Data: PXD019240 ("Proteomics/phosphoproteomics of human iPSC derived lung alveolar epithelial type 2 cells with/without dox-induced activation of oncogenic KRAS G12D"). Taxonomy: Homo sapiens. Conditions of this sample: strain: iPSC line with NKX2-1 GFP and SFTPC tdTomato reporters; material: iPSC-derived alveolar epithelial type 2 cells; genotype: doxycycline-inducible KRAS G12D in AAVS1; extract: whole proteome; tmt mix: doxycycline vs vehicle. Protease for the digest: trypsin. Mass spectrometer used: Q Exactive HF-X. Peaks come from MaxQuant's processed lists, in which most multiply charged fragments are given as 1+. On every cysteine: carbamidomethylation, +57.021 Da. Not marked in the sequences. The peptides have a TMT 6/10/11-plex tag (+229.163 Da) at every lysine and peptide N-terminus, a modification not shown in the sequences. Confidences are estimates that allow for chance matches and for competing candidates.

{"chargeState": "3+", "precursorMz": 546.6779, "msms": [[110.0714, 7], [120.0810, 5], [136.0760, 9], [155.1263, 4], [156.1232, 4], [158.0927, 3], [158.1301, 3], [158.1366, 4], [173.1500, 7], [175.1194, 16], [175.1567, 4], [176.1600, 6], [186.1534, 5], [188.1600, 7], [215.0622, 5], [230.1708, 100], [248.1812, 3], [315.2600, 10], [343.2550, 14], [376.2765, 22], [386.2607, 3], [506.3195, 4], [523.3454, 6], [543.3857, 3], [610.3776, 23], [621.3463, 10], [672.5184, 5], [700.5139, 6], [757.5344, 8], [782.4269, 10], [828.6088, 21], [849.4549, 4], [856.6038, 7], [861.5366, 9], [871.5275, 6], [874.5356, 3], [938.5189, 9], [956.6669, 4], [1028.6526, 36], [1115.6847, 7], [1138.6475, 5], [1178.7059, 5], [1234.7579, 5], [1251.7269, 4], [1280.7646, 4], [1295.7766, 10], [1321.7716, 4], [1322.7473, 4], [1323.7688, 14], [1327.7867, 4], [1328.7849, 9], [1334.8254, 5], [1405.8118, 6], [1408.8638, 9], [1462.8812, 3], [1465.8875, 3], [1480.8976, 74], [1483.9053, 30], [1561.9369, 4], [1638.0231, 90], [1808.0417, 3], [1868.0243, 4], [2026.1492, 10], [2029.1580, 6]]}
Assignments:
y1: 376.2765
y2: 523.3454
y3: 610.3776
y5: 782.4269
y7: 938.5189
y8: 1295.7766
b1: 343.2550
b2: 700.5139
b3: 757.5344
b4: 856.6038
b6: 1028.6526
b7: 1115.6847
y2-NH3: 506.3195
a1: 315.2600
a2: 672.5184
a4: 828.6088
parent: 1638.0231
F immonium: 120.0810
whole tag: 230.1708
Top hit: LKGVGDSFK (99%)
Mods: only the fixed ones | Formula: C67[13C]12H131N14[15N]3O19 | Theoretical neutral mass: 1637.0121 Da | Intensity explained: 53% | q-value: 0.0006 | Taxon: Homo sapiens